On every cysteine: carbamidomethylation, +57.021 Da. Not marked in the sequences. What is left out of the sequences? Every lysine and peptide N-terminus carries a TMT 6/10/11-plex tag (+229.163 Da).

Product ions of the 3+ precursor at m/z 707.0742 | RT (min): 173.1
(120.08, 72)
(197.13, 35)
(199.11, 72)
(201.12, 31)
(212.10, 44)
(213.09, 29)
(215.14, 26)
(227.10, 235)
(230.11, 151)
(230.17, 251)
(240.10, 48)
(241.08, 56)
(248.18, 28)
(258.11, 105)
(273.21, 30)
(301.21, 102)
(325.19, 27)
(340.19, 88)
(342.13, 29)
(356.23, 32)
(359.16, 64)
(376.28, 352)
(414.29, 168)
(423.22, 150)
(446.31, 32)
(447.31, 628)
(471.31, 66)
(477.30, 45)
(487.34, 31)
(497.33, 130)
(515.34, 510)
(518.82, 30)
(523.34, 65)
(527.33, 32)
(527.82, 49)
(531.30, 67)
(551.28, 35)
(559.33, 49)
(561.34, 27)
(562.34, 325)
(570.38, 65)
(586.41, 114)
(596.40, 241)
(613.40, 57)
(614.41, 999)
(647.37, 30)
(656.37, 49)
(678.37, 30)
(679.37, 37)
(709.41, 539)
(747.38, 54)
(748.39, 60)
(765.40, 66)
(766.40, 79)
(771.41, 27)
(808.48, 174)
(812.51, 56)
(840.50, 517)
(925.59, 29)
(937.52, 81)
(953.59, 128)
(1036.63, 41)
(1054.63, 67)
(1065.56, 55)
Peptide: ALTVPELTQQ(+0.98)VFDAK [95%]
Mods: deamidation on Q10
Mass error: +1.4 ppm
Cleavages seen: 13 of 14
Source protein: Tubulin beta chain (TUBB, P07437)
Position in protein: 283-297
Protein's organism: Homo sapiens
Observed mass: 2118.201 Da
Residues the ladder does not order: P5-E6
Fragment matches: 120.08: imm. F; 197.13: internal-VP; 199.11: internal-PE-CO; 201.12: internal-TV; 212.10: internal-TQ-H2O; 215.14: internal-LT; 227.10: internal-PE; 230.11: internal-TQ; 230.17: intact tag; 258.11: internal-QQ(+0.98); 273.21: a1; 301.21: b1; 340.19: internal-PEL; 359.16: internal-TQQ(+0.98); 376.28: y1; 414.29: b2; 447.31: y2; 487.34: a3; 497.33: b3-H2O; 515.34: b3; 562.34: y3; 586.41: a4; 596.40: b4-H2O; 614.41: b4; 709.41: y4; 808.48: y5; 812.51: a6; 840.50: b6; 925.59: a7; 937.52: y6; 953.59: b7; 1036.63: b8-H2O; 1054.63: b8

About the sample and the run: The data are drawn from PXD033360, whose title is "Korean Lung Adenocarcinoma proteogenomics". The sample material stems from Homo sapiens. Experimental condition: material: lung tissue; clinical group: never-smoker lung adenocarcinoma without EGFR or ALK alteration; extract: tryptic peptides, high-pH reversed-phase fraction, global proteome; fraction: 20. Enzyme: trypsin. The instrument in this experiment was Q Exactive; ions were fragmented by HCD.